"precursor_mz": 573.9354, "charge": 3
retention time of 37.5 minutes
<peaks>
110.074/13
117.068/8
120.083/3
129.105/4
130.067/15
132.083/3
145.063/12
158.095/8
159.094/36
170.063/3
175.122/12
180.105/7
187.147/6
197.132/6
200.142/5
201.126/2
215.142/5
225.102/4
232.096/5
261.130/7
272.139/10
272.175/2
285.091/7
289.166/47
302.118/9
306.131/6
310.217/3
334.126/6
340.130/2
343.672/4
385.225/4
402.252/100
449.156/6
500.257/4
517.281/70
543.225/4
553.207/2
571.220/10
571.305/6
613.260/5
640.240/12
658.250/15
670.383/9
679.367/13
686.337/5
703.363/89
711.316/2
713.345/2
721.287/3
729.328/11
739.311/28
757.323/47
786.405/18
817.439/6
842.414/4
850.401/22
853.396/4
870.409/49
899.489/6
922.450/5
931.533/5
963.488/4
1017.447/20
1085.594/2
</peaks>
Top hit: SGSSDHSVIM[Oxidation]WDIGGR
Confidence: 99%
Could also be: nothing close
Modifications: oxidation on M10
Formula: C71H110N22O26S
Theoretical neutral mass: 1718.7682 Da
Cleavages seen: 11 of 15
From protein: WD repeat and FYVE domain-containing protein 2 (WDFY2, Q96P53)
Observed mass: 1718.784 Da
Residues whose order the peaks leave open: S1-G2, S4-H6
Identified fragments: 110.074 immonium H, 117.068 a2, 145.063 b2, 158.095 y1-NH3, 159.094 immonium W, 175.122 y1, 225.102 int(HS), 232.096 b3, 261.130 int(IM[Oxidation]), 272.139 y3-NH3, 289.166 y3, 302.118 int(WD), 306.131 int(M[Oxidation]W-CO), 334.126 int(M[Oxidation]W), 340.130 int(SDH), 343.672 y6-NH3 2+, 385.225 y4-NH3, 402.252 y4, 449.156 int(M[Oxidation]WD), 500.257 y5-NH3, 517.281 y5, 543.225 a6, 553.207 b6-H2O, 571.220 b6, 640.240 b7-H2O, 658.250 b7, 686.337 y6-NH3, 703.363 y6, 729.328 a8, 739.311 b8-H2O, 757.323 b8, 786.405 y7-CH4SO, 842.414 a9, 850.401 y7, 870.409 b9, 899.489 y8-CH4SO, 963.488 y8, 1017.447 b10, 1085.594 y10-CH4SO

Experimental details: The sample was sourced from Homo sapiens. Fragmentation was done with HCD.